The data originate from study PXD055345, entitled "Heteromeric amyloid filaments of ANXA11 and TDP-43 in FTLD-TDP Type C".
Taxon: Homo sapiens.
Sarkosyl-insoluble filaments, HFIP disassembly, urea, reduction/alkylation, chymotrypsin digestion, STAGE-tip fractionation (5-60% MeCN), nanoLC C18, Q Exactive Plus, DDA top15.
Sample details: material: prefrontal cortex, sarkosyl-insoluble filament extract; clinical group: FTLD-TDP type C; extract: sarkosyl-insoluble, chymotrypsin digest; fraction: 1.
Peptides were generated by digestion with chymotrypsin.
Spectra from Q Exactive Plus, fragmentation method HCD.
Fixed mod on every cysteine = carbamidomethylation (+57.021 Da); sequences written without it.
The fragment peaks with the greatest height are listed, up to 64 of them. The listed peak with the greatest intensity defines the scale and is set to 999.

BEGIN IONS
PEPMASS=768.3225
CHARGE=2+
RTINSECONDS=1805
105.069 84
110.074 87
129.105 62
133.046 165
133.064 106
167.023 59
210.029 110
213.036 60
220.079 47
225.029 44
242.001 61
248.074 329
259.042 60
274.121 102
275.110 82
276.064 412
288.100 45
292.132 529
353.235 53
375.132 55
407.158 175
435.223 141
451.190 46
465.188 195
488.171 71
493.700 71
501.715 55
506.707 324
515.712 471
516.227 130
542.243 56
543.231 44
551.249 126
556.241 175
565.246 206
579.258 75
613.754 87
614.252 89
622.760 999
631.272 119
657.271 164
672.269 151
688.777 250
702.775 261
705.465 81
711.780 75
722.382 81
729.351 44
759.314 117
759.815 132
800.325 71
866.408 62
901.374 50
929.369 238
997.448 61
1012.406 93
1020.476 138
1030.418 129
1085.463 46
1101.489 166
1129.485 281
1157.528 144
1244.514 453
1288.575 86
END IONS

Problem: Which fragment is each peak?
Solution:
274.121	y2-H2O
276.064	int(DC)
292.132	y2
375.132	int(VDC)
407.158	y3
465.188	b7^2+
506.707	b8-H2O^2+
515.712	b8^2+
556.241	b9-H2O^2+
565.246	b9^2+
613.754	b10-H2O^2+
614.252	b10-NH3^2+
622.760	b10^2+
672.269	b5
702.775	b11^2+
759.314	prec-H2O^2+
759.815	prec-NH3^2+
800.325	b6
901.374	a7
929.369	b7
1012.406	b8-H2O
1020.476	y8
1030.418	b8
1101.489	a9
1129.485	b9
1157.528	y9
1244.514	b10
1288.575	y10

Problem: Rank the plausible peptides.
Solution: SCMHRQETVDCL [99%]

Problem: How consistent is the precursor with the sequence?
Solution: Calculated m/z: 768.3236; error: -1.4 ppm.

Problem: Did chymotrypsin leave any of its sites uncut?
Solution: No missed sites.

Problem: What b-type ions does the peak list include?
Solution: b5, b6, b7, b8, b9, b10 and b11.

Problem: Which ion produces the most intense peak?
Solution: The peak at m/z 622.760 is assigned to b10^2+, which represents the first 10 residues (SCMHRQETVD), charge 2+.